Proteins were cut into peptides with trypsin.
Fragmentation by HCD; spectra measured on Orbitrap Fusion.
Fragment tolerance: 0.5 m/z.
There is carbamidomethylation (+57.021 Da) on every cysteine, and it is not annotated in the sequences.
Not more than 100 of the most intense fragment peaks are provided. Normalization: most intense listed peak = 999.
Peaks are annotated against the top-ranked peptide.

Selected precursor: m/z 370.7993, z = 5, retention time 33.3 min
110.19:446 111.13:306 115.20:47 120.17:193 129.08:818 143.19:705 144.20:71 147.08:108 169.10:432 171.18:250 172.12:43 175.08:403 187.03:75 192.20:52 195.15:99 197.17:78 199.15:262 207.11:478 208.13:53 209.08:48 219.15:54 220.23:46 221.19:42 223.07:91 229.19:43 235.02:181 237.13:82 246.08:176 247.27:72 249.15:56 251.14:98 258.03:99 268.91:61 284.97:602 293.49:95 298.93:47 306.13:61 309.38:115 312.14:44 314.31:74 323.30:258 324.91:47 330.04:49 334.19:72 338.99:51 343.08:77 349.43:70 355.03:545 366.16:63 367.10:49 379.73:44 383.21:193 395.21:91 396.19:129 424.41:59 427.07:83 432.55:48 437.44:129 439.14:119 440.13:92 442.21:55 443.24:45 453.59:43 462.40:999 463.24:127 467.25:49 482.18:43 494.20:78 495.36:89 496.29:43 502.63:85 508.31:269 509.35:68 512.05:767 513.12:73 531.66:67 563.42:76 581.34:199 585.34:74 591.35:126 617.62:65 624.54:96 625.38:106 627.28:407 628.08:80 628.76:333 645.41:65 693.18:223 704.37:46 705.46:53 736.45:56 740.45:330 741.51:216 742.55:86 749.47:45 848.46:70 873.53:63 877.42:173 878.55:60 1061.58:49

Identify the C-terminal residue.
Residue: arginine (R).

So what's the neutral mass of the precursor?
1848.960 Da, i.e. (m/z − 1.00728) × 5.

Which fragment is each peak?
175.08 (y1), 246.08 (y2), 383.21 (y3), 512.05 (y4), 627.28 (y5), 740.45 (y6), 877.42 (y7), 439.14 (y7^2+), 1061.58 (y9), 624.54 (y11^2+), 693.18 (y12^2+), 462.40 (y12^3+), 171.18 (b2), 395.21 (b8^2+), 494.20 (y4-H2O), 585.34 (b6-H2O), 143.19 (a2), 110.19 (Imm-H), 513.12 (y4 M+1), 878.55 (y7 M+1)

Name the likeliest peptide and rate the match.
AVVPVHGEALHLDEHAR
How sure: confident